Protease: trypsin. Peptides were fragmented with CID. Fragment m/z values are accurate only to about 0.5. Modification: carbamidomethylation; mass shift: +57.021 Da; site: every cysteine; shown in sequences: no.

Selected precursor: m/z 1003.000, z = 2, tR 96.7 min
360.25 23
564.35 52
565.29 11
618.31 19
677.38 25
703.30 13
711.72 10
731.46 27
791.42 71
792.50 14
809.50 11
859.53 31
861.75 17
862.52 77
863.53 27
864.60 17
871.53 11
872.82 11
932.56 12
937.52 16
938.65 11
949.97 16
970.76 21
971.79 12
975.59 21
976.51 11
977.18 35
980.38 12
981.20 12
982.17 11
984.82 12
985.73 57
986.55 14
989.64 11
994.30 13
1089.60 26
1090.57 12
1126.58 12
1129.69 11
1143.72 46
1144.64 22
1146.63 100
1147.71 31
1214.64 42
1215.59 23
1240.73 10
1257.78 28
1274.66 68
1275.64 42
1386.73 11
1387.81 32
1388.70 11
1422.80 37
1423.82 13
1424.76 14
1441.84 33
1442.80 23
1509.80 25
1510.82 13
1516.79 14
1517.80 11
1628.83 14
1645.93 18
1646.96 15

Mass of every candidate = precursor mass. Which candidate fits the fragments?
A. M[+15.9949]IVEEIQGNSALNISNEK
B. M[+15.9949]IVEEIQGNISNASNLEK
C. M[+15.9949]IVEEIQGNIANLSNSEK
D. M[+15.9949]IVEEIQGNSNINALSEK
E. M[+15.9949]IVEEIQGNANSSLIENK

Pick C, M[+15.9949]IVEEIQGNIANLSNSEK.

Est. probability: 99%
Fragment annotation: {"b3": 360.25, "y5": 564.35, "y5 iso1": 565.29, "b5": 618.31, "y6": 677.38, "b6": 731.46, "y7": 791.42, "y7 iso1": 792.50, "b7": 859.53, "y8": 862.52, "y8 iso1": 863.53, "y9": 975.59, "y9 iso1": 976.51, "precursor-H2O^2": 994.30, "y10": 1089.60, "y10 iso1": 1090.57, "b10-NH3": 1126.58, "b10": 1143.72, "b10 iso1": 1144.64, "y11": 1146.63, "y11 iso1": 1147.71, "b11": 1214.64, "b11 iso1": 1215.59, "y12": 1274.66, "y12 iso1": 1275.64, "y13": 1387.81, "y13 iso1": 1388.70, "b13-NH3": 1424.76, "b13": 1441.84, "b13 iso1": 1442.80, "y14": 1516.79, "y14 iso1": 1517.80, "y15-NH3": 1628.83, "y15": 1645.93, "y15 iso1": 1646.96}